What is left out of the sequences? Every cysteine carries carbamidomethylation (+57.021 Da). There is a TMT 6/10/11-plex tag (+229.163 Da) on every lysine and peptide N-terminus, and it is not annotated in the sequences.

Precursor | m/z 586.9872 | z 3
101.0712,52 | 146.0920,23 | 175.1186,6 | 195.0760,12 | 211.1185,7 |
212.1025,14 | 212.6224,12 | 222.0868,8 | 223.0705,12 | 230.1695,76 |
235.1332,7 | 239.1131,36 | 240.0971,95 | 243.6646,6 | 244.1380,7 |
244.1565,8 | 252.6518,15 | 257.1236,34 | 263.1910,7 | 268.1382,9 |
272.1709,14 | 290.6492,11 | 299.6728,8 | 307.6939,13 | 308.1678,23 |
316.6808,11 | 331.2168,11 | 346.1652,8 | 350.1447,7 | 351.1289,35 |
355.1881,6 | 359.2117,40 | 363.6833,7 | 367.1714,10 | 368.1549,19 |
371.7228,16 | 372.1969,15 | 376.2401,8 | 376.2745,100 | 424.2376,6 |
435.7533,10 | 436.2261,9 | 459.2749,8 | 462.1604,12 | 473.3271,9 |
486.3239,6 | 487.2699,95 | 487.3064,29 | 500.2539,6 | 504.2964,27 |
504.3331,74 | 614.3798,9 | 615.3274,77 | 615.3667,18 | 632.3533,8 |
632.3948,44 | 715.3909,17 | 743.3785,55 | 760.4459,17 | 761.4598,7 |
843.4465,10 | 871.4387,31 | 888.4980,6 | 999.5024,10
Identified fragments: 376.2745: y(1), 504.3331: y(2), 632.3948: y(3), 760.4459: y(4), 359.2117: b(1), 487.2699: b(2), 615.3274: b(3), 871.4387: b(5), 999.5024: b(6), 486.3239: y(2)-H2O, 487.3064: y(2)-NH3, 244.1565: y(2)-NH3 2+, 614.3798: y(3)-H2O, 615.3667: y(3)-NH3, 331.2168: a(1), 459.2749: a(2), 843.4465: a(5), 257.1236: internal-QQ, 101.0712: imm. Q, 230.1695: whole tag
Best match: EQQQQQQQQK
Match confidence: 0.99
Modifications: only the fixed ones
Monoisotopic mass: 1757.9426 Da
Error: -1.6 ppm
Bonds covered: 8 of 9
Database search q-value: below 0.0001
Protein match: ATP-binding cassette sub-family F member 1 (Abcf1, Q6P542)
Position in protein: 63-72
Residues the ladder does not order: none

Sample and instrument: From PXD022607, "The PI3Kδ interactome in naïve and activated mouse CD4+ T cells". The specimen is from Mus musculus. Sample conditions: material: CD4+ T cell blasts; extract: streptavidin affinity purification; mixed: p110δ-AviTag vs control pull-down, unstimulated vs TCR-stimulated. Peptides were produced with trypsin as the protease. MS/MS on Q Exactive Plus, fragmentation by HCD.